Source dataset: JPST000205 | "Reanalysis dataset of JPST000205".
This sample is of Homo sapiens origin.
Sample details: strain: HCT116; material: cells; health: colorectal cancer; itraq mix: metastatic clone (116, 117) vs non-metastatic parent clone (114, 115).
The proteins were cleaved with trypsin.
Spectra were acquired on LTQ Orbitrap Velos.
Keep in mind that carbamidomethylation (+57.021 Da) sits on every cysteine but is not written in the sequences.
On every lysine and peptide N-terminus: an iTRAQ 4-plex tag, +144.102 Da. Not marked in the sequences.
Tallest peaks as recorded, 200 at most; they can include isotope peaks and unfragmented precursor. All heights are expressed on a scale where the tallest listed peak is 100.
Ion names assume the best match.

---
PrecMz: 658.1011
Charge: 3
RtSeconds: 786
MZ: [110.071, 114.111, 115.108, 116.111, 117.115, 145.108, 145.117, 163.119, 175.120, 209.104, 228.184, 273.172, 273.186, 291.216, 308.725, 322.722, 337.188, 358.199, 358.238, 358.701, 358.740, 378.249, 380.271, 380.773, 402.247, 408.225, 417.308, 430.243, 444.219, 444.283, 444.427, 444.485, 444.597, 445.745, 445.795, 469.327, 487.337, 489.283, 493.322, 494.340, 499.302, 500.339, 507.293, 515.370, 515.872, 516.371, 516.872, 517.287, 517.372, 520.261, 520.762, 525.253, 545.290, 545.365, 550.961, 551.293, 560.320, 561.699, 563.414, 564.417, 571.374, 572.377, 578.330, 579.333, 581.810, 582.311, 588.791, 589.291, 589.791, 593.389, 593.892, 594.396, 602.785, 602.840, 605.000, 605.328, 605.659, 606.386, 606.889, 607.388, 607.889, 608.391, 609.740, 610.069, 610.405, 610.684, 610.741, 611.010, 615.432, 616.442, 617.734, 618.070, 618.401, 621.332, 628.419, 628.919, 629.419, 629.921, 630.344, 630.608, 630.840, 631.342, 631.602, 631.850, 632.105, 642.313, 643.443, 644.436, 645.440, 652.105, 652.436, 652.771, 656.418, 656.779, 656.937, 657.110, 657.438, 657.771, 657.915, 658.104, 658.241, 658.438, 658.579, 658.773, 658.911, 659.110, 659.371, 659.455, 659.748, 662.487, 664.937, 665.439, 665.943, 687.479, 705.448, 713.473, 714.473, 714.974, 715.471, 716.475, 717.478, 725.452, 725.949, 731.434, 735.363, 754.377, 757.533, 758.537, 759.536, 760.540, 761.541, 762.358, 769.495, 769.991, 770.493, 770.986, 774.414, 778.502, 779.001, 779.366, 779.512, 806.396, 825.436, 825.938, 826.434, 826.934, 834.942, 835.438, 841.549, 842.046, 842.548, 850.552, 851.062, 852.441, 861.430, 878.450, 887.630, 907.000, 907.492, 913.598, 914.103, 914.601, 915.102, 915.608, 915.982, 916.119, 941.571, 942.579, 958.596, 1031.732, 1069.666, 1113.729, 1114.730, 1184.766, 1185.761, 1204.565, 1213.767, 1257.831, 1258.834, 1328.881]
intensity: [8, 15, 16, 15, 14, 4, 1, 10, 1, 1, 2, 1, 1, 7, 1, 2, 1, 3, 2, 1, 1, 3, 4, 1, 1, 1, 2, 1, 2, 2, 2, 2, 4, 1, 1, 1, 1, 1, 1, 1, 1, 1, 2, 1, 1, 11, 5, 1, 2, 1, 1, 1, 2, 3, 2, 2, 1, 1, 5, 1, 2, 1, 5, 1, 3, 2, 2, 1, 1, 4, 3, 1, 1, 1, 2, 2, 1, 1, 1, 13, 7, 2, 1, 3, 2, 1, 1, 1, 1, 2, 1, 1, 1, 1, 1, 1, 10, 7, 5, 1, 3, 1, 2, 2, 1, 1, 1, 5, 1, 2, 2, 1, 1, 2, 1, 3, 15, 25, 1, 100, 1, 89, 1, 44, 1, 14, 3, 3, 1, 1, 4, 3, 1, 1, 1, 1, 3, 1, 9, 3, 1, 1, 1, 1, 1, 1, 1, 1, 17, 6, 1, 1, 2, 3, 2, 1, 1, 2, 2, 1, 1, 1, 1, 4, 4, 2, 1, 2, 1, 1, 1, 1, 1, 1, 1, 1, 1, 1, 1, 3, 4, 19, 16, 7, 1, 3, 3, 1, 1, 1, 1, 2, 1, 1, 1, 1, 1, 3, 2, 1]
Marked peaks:
291.216  y1 +K
563.414  y2 +K
662.487  y3 +V
759.536  y4 +P
380.271  y4^2+
1031.732  y5 +K
516.371  y5^2+
1257.831  y7 +PE
629.419  y7^2+
664.937  y8^2+ +A
714.473  y9^2+ +V
778.502  y10^2+ +Q
417.308  b1 +K
545.365  b2 +Q
273.186  b2^2+
644.436  b3 +V
322.722  b3^2+
715.471  b4 +A
358.238  b4^2+
941.571  b6 +PE
1213.767  b7 +K
607.388  b7^2+
705.448  b9^2+ +PV
841.549  b10^2+ +K
656.418  y8-17^2+
769.495  y10-18^2+
769.991  y10-17^2+
616.442  a3
687.479  a4
1185.761  a7
652.105  precursor-18^3+
658.104  precursor^3+
402.247  internal EK
469.327  internal KPV
499.302  internal PEK
145.108  cleaved tag
114.111  reporter
115.108  reporter
116.111  reporter
117.115  reporter
358.740  b4^2+ isotope
380.773  y4^2+ isotope
516.872  y5^2+ isotope
517.372  y5^2+ 2nd isotope
564.417  y2 isotope
607.889  b7^2+ isotope
608.391  b7^2+ 2nd isotope
629.921  y7^2+ isotope
645.440  b3 isotope
652.436  precursor-18^3+ isotope
652.771  precursor-18^3+ 2nd isotope
658.438  precursor^3+ isotope
658.773  precursor^3+ 2nd isotope
659.110  precursor^3+ 3rd isotope
665.439  y8^2+ isotope
665.943  y8^2+ 2nd isotope
714.974  y9^2+ isotope
716.475  b4 isotope
717.478  b4 2nd isotope
760.540  y4 isotope
761.541  y4 2nd isotope
770.493  y10-17^2+ isotope
770.986  y10-17^2+ 2nd isotope
779.001  y10^2+ isotope
779.512  y10^2+ 2nd isotope
842.046  b10^2+ isotope
842.548  b10^2+ 2nd isotope
942.579  b6 isotope
1258.834  y7 isotope
Ranked matches:
- KQVAPEKPVKK, almost certain, 99%
Precursor error: +0.1 ppm; Share of listed intensity explained: 63%; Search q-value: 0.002